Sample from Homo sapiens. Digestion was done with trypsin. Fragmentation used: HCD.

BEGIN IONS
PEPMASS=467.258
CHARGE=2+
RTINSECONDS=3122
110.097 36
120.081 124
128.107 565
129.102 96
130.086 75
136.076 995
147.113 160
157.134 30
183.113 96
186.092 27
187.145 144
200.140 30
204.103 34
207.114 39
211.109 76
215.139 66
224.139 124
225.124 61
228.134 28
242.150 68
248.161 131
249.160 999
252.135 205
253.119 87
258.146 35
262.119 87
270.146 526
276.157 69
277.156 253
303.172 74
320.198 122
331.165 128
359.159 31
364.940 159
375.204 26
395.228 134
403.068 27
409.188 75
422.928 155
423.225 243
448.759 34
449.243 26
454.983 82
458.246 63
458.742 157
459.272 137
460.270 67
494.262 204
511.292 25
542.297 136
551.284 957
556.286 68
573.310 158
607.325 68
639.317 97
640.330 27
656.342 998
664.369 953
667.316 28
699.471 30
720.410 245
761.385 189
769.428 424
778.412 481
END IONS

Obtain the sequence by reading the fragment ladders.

The neutral mass is 932.501 Da for the 2+ precursor at m/z 467.258.

Beginning at water plus a proton (19.018), read the y ions from the C-terminus:
y1 147.113: +128.095 = K
y2 276.157: +129.044 = E
y3 423.225: +147.068 = F
y4 494.262: +71.037 = A
y5 551.284: +57.022 = G
y6 664.369: +113.085 = L/I
y7 778.412: +114.043 = N
Remainder from the last y ion to MH+: 155.10 = L/I with the terminal +42.01

The b series goes from the N-terminus, and its starting value is a proton (1.007):
b? 270.146: +269.139 = a stretch of undetermined residues
b? 511.292: +241.146 = a mass that would fit L/I + Q
MH+ less water exceeds the last b ion by 404.21, corresponding to a stretch of undetermined residues

The match is the peptide [Acetyl]-LNLGAFEK. Its calculated mass is 932.497 Da. Note that the steps do not separate L from I.

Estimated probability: 99%
Assignments: y_5 (551.284); y_6 (664.369); a_1 (128.107); b_2 (270.146); y_7 (778.412); y_3 (423.225); b_2-H2O (252.135); y_4 (494.262); y_7-NH3 (761.385); y_1 (147.113); parent-NH3²⁺ (458.742); imm(F) (120.081); y_1-H2O (129.102); b_2-NH3 (253.119); y_1-NH3 (130.086); y_2 (276.157); a_2 (242.150); y_2-H2O (258.146); NL-CO internal (200.140); NL internal (228.134); b_5 (511.292)